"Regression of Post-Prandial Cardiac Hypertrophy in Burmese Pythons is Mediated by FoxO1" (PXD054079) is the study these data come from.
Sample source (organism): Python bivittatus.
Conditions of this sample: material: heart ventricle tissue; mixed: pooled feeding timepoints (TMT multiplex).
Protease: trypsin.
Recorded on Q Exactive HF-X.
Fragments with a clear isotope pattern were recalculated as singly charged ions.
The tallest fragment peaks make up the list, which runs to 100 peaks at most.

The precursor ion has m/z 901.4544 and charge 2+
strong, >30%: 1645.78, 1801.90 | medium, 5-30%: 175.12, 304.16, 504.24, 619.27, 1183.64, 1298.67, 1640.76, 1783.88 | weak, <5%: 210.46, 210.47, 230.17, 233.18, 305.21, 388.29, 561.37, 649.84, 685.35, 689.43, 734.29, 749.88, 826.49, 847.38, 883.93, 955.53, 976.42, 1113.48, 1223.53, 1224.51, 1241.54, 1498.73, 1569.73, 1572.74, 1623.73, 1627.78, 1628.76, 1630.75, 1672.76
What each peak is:
* 175.12 = y1+
* 304.16 = y2+
* 504.24 = y4+
* 619.27 = y5+
* 734.29 = y6+
* 847.38 = y7+
* 976.42 = y8+
* 1113.48 = y9+
* 1241.54 = y10+
* 561.37 = b2+
* 689.43 = b3+
* 826.49 = b4+
* 955.53 = b5+
* 1183.64 = b7+
* 1298.67 = b8+
* 649.84 = b8++
* 685.35 = b9++
* 749.88 = b10++
* 1627.78 = b11+
* 1223.53 = y10-H2O+
* 1224.51 = y10-NH3+
* 1801.90 = parent+
* 305.21 = whole tag
Peptide: K[TMTpro]QQHELDDAEER
P(correct): 55%
Runners-up: [TMTpro]-KQQHELDDAEER [45%]
The fragments leave the site open.
Neutral mass: 1800.894 Da